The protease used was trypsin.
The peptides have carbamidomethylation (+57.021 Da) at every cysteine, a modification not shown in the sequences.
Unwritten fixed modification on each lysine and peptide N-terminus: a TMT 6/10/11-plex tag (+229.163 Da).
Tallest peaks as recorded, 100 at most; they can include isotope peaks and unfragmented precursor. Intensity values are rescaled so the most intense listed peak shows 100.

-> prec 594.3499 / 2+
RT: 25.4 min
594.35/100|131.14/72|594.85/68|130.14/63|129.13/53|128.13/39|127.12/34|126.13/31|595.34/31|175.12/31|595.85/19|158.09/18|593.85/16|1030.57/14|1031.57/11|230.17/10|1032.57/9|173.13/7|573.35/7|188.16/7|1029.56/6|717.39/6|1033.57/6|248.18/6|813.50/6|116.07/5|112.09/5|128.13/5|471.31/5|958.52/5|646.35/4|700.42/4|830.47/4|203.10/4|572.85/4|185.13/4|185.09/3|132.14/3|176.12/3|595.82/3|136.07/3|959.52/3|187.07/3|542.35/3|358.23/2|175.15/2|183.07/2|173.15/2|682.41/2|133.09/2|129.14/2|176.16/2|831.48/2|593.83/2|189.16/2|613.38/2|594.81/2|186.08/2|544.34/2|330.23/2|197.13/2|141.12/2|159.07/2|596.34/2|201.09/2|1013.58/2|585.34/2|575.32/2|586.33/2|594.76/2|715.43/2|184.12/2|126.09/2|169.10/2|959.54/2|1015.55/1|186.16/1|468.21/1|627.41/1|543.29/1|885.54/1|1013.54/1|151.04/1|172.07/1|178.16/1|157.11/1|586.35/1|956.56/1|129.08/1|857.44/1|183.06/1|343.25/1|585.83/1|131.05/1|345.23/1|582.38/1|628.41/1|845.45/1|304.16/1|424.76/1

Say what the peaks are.
175.12 = y1; 304.16 = y2; 575.32 = y5; 646.35 = y6; 717.39 = y7; 830.47 = y8; 358.23 = b1; 471.31 = b2; 542.35 = b3; 613.38 = b4; 700.42 = b5; 813.50 = b6; 1013.58 = b8; 157.11 = y1-H2O; 158.09 = y1-NH3; 682.41 = b5-H2O; 330.23 = a1; 585.34 = precursor-H2O^2; 585.83 = precursor-NH3^2; 594.35 = precursor^2; 112.09 = Imm-R-NH3; 230.17 = cleaved tag; 126.13 = reporter ion; 127.12 = reporter ion; 128.13 = reporter ion; 128.13 = reporter ion; 129.13 = reporter ion; 129.14 = reporter ion; 130.14 = reporter ion; 131.14 = reporter ion; 132.14 = reporter ion isotope; 176.12 = y1 isotope; 586.33 = precursor-NH3^2 isotope; 594.85 = precursor^2 isotope

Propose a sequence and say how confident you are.
QLAASLAER
Certainty: 99%
Alternatives: none in contention

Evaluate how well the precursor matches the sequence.
The error is -1.7 ppm relative to the theoretical m/z of 594.3509.

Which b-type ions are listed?
b1, b2, b3, b4, b5, b6 and b8.

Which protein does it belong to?
ABC transporter domain-containing protein (HaLaN_22620, A0A6A0A0A0, Haematococcus lacustris), residues 3 to 11.